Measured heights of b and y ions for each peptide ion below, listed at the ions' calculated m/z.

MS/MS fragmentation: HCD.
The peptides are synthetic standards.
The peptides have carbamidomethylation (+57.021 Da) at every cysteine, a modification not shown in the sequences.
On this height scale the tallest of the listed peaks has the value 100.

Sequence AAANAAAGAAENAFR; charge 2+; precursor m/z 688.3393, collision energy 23
143.08 8 b_2
175.12 6 y_1
214.12 9 b_3
322.19 7 y_2
328.16 33 b_4
393.22 4 y_3
399.20 50 b_5
453.73 1 y_9^2+
470.24 33 b_6
489.24 2 y_10^2+
507.27 11 y_4
524.76 2 y_11^2+
541.27 18 b_7
581.78 8 y_12^2+
598.29 8 b_8
617.30 11 y_13^2+
636.31 16 y_5
652.82 1 y_14^2+
669.33 9 b_9
707.35 33 y_6
740.37 5 b_10
778.38 19 y_7
835.41 100 y_8
869.41 2 b_11
906.44 83 y_9
977.48 62 y_10
983.45 1 b_12
1048.52 17 y_11
1054.49 2 b_13
1162.56 5 y_12
1201.56 1 b_14
1233.60 2 y_13

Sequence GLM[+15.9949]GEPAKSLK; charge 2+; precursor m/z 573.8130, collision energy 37
147.11 21 y_1
171.11 30 b_2
260.20 5 y_2
318.15 10 b_3
322.21 4 y_6^2+
347.23 19 y_3
375.17 3 b_4
415.24 1 y_8^2+
475.32 11 y_4
488.76 17 y_9^2+
504.21 3 b_5
545.30 3 y_10^2+
546.36 5 y_5
601.27 1 b_6
643.41 100 y_6
672.30 2 b_7
772.46 6 y_7
800.40 1 b_8
829.48 45 y_8
887.43 2 b_9
976.51 10 y_9
1000.51 1 b_10

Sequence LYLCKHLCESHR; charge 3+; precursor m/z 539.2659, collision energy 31
175.12 12 y_1
277.15 19 b_2
312.18 1 y_2
344.65 1 y_5^2+
390.24 1 b_3
399.21 6 y_3
401.19 5 y_6^2+
408.22 1 b_6^2+
464.76 1 b_7^2+
469.72 11 y_7^2+
528.25 5 y_4
533.76 15 y_8^2+
613.78 42 y_9^2+
652.81 1 b_10^2+
670.32 100 y_10^2+
688.28 17 y_5
721.34 1 b_11^2+
751.85 45 y_11^2+
801.37 14 y_6
815.42 3 b_6
938.43 18 y_7
1066.52 3 y_8
1226.55 1 y_9

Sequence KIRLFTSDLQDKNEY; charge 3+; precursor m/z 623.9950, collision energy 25
182.08 86 y_1
311.12 4 y_2
329.72 7 b_5^2+
380.25 9 b_6^2+
398.68 8 y_6^2+
423.76 11 b_7^2+
455.22 10 y_7^2+
481.28 60 b_8^2+
537.82 47 b_9^2+
553.26 11 y_4
601.85 32 b_10^2+
658.44 6 b_5
659.36 16 b_11^2+
668.29 40 y_5
723.41 19 b_12^2+
780.43 30 b_13^2+
796.35 36 y_6
814.90 8 y_13^2+
844.95 100 b_14^2+
846.52 4 b_7
871.44 10 y_14^2+
909.43 13 y_7
961.55 27 b_8
1024.46 5 y_8
1074.63 8 b_9

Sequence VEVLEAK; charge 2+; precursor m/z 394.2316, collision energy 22
147.11 2 y_1
218.15 15 y_2
229.12 52 b_2
280.18 1 y_5^2+
328.19 5 b_3
347.19 7 y_3
441.27 1 b_4
460.28 20 y_4
559.34 100 y_5
570.31 1 b_5
688.39 54 y_6

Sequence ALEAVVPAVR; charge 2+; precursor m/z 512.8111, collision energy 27
175.12 7 y_1
185.13 70 b_2
271.18 4 y_5^2+
274.19 2 y_2
314.17 31 b_3
345.22 2 y_3
385.21 26 b_4
420.75 3 y_8^2+
442.28 100 y_4
484.28 15 b_5
541.35 77 y_5
583.34 6 b_6
640.41 66 y_6
711.45 79 y_7
840.49 80 y_8

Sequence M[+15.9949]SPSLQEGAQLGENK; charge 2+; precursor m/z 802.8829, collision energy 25
147.11 2 y_1
235.07 13 b_2
261.16 6 y_2
332.13 1 b_3
390.20 1 y_3
419.16 3 b_4
447.22 12 y_4
532.24 3 b_5
537.26 1 y_10^2+
560.30 7 y_5
593.81 1 y_11^2+
660.30 4 b_6
685.85 100 y_13^2+
688.36 6 y_6
729.37 4 y_14^2+
759.40 3 y_7
789.34 5 b_7
816.42 14 y_8
846.37 1 b_8
917.40 2 b_9
945.46 15 y_9
1045.46 3 b_10
1073.52 16 y_10
1158.55 5 b_11
1186.61 6 y_11
1215.57 1 b_12
1273.64 4 y_12
1344.61 1 b_13
1370.69 21 y_13
1457.72 1 y_14
1458.65 1 b_14

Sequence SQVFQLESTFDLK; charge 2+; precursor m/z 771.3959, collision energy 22
147.11 9 y_1
216.10 100 b_2
260.20 11 y_2
315.17 74 b_3
375.22 9 y_3
462.23 19 b_4
522.29 8 y_4
540.78 3 y_9^2+
590.29 15 b_5
614.32 5 y_10^2+
623.34 8 y_5
663.85 13 y_11^2+
703.38 18 b_6
710.37 29 y_6
727.88 3 y_12^2+
832.42 9 b_7
839.41 48 y_7
919.45 3 b_8
952.50 48 y_8
1020.50 2 b_9
1080.56 42 y_9
1167.57 1 b_10
1227.63 88 y_10
1282.59 4 b_11
1326.69 47 y_11
1395.68 3 b_12

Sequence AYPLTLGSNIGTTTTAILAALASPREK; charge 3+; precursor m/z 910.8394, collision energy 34
147.11 11 y_1
235.11 28 b_2
332.16 36 b_3
344.19 10 y_6^2+
432.26 4 y_3
436.25 6 y_8^2+
445.24 8 b_4
529.31 39 y_4
546.29 11 b_5
616.34 74 y_5
659.38 6 b_6
687.38 92 y_6
721.42 17 y_14^2+
800.46 67 y_7
803.43 4 b_8
822.47 4 y_16^2+
850.98 20 y_17^2+
871.50 88 y_8
907.52 10 y_18^2+
942.54 100 y_9
964.54 8 y_19^2+
1008.06 8 y_20^2+
1036.57 20 y_21^2+
1055.62 80 y_10
1093.11 9 y_22^2+
1143.64 13 y_23^2+
1168.70 31 y_11
1188.63 5 b_12
1239.74 25 y_12
1248.71 7 y_25^2+
1340.79 26 y_13
1441.84 22 y_14
1542.89 15 y_15
1700.95 29 y_17